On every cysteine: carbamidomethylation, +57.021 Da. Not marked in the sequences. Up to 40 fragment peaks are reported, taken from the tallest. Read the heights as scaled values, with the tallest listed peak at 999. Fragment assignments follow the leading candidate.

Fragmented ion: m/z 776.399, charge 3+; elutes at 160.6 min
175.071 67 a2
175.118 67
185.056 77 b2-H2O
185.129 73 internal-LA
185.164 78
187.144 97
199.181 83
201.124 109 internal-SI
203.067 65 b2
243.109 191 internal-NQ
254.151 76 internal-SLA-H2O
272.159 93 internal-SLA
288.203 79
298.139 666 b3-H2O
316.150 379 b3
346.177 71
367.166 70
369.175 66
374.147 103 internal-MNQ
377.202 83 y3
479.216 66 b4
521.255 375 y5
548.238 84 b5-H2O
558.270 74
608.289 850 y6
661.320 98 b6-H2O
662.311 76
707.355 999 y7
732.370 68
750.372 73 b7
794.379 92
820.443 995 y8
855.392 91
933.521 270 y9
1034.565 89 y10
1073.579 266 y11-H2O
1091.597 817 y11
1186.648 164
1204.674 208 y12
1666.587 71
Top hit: DSIYSLAMNQLGTIIVSGSTEK
Est. probability: 0.99
Chemical formula: C100H167N25O36S | Calculated monoisotopic mass: 2326.1726 Da | Explained intensity: 85% | Backbone bonds with an ion: 13 of 21 | Organism: Mus musculus | Residues the ladder does not order: D1-S2, S5-A7, M8-Q10, G18-S19, T20-K22

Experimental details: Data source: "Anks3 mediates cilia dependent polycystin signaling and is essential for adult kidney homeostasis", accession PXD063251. The biological material was derived from Mus musculus. The sample: strain: Pkd1 flox/flox; Pax8rtTA; TetOCre; material: primary kidney cell culture; extract: anti-Anks3 immunoprecipitate, 75 kDa gel band. The protein sample was treated with trypsin for digestion. These spectra were measured on Q Exactive Plus.